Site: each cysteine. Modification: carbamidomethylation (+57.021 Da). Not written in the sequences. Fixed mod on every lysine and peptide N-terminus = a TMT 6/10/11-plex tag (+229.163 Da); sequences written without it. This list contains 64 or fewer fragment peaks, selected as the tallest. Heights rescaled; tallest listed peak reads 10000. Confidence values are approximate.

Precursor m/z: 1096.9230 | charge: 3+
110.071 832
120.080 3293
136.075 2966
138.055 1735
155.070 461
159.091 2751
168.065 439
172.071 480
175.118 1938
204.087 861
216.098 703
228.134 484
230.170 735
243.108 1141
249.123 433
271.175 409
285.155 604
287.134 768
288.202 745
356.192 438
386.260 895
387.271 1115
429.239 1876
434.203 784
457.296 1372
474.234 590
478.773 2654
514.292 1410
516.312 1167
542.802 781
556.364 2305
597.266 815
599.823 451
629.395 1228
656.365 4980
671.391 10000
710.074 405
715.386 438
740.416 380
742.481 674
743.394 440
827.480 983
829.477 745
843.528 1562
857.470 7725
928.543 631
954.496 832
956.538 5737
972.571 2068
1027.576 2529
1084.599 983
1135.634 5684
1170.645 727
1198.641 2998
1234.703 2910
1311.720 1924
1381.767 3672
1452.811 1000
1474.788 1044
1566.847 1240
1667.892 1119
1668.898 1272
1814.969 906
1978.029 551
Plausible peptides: {"GVAVDWVAGNLYFTNAFVYETLIEVIR": 0.99}
PTMs: only the fixed ones
Theoretical neutral mass: 3287.7433 Da
Precursor error: +1.2 ppm
Matched intensity: 80%
Cleavages seen: 25 of 26
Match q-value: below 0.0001
Species: Mus musculus
Observed mass: 3287.747 Da
Peak annotations: 175.118: y1 +R; 288.202: y2 +I; 387.271: y3 +V; 516.312: y4 +E; 629.395: y5 +I; 742.481: y6 +L; 843.528: y7 +T; 972.571: y8 +E; 1135.634: y9 +Y; 1234.703: y10 +V; 1381.767: y11 +F; 1452.811: y12 +A; 1566.847: y13 +N; 1667.892: y14 +T; 1814.969: y15 +F; 1978.029: y16 +Y; 386.260: b2 +GV; 457.296: b3 +A; 556.364: b4 +V; 671.391: b5 +D; 857.470: b6 +W; 956.538: b7 +V; 1027.576: b8 +A; 1084.599: b9 +G; 1198.641: b10 +N; 1311.720: b11 +L; 1474.788: b12 +Y; 271.175: y2-NH3; 829.477: a6; 928.543: a7; 1170.645: a10; 172.071: int. GN; 216.098: int. TN; 228.134: int. NL; 243.108: int. AGN; 249.123: int. FT; 285.155: int. GNL; 287.134: int. TNA; 356.192: int. AGNL; 434.203: int. FTNA; 120.080: imm. F; 136.075: imm. Y; 159.091: imm. W; 230.170: whole tag; 1668.898: y14+i

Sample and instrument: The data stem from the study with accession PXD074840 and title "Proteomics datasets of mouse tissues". The sample originates from Mus musculus. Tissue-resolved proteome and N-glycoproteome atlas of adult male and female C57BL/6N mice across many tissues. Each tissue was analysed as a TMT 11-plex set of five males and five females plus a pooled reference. Tissue lysis in RIPA, acetone precipitation, trypsin digestion, TMT11plex labelling, ZIC-HILIC glycopeptide enrichment; Vanquish Neo nanoLC, Orbitrap Exploris 240, DDA stepped HCD. Sample conditions: strain: C57BL/6N; sex: male and female mixed in TMT set. Proteins were cut into peptides with trypsin. The spectra come from Orbitrap Exploris 240, and fragmentation was by HCD.